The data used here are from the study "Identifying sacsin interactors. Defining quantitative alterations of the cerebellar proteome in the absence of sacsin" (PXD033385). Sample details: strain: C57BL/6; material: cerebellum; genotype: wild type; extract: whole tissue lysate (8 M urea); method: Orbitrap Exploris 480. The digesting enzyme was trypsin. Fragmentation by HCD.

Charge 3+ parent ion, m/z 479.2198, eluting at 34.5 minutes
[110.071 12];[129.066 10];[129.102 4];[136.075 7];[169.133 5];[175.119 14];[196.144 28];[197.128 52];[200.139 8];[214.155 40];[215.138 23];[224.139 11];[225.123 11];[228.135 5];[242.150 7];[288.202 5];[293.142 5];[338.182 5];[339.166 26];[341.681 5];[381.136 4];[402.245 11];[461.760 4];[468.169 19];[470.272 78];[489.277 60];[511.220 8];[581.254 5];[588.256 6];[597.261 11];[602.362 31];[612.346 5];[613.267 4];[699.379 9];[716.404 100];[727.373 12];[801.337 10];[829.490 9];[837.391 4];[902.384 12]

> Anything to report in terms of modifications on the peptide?
No, nothing to report.

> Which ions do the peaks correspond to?
110.07: imm(H) | 136.08: imm(Y) | 175.12: y1 | 215.14: a2 | 225.12: b2-H2O | 381.14: y3 | 468.17: y4 | 511.22: y9-H2O 2+ | 581.25: y5 | 588.26: y11-H2O 2+ | 597.26: y11 2+ | 801.34: y7 | 837.39: b8-H2O | 902.38: y8

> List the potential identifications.
ELPGHTGYLSCCR, very high, 99%

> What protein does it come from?
Guanine nucleotide-binding protein G(I)/G(S)/G(T) subunit beta-2 (GNB2, P62879, Homo sapiens), residues 138 to 150; it is shared, with other genes numbering 3.

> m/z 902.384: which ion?
The ion y8 accounts for m/z 902.384: the last 8 residues (TGYLSCCR), charge 1+.